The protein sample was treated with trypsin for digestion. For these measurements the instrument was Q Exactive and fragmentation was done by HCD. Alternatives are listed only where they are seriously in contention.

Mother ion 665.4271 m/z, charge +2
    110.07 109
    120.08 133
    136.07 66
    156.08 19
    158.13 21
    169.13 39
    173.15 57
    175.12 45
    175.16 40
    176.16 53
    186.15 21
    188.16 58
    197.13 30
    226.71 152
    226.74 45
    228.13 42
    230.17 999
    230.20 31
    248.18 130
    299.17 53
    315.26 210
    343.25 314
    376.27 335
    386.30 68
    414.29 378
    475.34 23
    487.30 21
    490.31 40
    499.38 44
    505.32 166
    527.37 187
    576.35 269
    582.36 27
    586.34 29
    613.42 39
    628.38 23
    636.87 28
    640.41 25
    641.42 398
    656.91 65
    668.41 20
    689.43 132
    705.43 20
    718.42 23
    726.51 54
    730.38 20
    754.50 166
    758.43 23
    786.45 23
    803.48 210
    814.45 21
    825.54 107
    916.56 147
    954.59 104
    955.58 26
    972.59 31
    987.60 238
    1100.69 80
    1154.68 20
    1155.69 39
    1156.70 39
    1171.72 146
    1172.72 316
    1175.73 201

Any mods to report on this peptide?
Yes. Modification list: a TMT 6/10/11-plex tag on the N-terminus and a TMT 6/10/11-plex tag on K8.

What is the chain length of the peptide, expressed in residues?
It has 8 residues.

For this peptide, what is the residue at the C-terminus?
Lysine (K).

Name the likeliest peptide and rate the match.
[+229.1629]-LALNIAEK[+229.1629]
Conf.: 0.99

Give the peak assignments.
228.13 is internal LN, 230.17 is tag ion, 299.17 is internal ALN, 315.26 is a1, 343.25 is b1, 376.27 is y1, 386.30 is a2, 414.29 is b2, 487.30 is y2-18, 499.38 is a3, 505.32 is y2, 527.37 is b3, 576.35 is y3, 613.42 is a4, 641.42 is b4, 656.91 is prec-17^2, 689.43 is y4, 726.51 is a5, 754.50 is b5, 786.45 is y5-17, 803.48 is y5, 825.54 is b6, 916.56 is y6, 987.60 is y7